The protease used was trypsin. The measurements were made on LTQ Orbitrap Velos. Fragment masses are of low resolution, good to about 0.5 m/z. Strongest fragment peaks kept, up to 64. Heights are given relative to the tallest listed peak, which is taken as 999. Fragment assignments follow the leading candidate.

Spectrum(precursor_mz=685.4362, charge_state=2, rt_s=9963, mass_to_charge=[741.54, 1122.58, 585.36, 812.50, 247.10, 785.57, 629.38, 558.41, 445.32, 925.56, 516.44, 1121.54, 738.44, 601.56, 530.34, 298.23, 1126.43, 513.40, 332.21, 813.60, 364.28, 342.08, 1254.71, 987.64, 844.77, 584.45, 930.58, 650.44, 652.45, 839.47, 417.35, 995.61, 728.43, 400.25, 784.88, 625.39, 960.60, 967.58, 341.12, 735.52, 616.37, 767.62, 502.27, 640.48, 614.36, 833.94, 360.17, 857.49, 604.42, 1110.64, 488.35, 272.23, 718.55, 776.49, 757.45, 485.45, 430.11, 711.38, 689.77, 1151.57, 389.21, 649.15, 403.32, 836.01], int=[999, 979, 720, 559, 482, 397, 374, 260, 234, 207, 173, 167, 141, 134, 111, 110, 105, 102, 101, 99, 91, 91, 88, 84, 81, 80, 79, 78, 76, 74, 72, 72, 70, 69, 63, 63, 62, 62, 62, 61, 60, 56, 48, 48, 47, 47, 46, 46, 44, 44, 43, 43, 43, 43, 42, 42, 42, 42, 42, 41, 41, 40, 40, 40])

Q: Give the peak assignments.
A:
m/z 298.23: b3
m/z 389.21: y3
m/z 417.35: a4
m/z 445.32: b4
m/z 488.35: y4
m/z 530.34: a5
m/z 558.41: b5
m/z 585.36: y5
m/z 629.38: b6
m/z 741.54: y7
m/z 767.62: b8-H2O
m/z 785.57: b8
m/z 812.50: y8
m/z 813.60: y8 iso1
m/z 925.56: y9

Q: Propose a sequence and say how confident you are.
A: LLAFIAGVPVTLR (prob. 99%)

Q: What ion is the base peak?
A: m/z: 741.54 | Ion: y7 | Description: the last 7 residues (GVPVTLR), charge 1+

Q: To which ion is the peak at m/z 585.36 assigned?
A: The signal at m/z 585.36 is annotated y5: the last 5 residues (PVTLR), charge 1+.

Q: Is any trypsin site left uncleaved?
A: It has none.

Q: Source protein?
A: Glycylpeptide N-tetradecanoyltransferase (CGC20_33375, A0A3S5H7R0), residues 122 to 134; the same sequence is also encoded elsewhere (other genes: 2).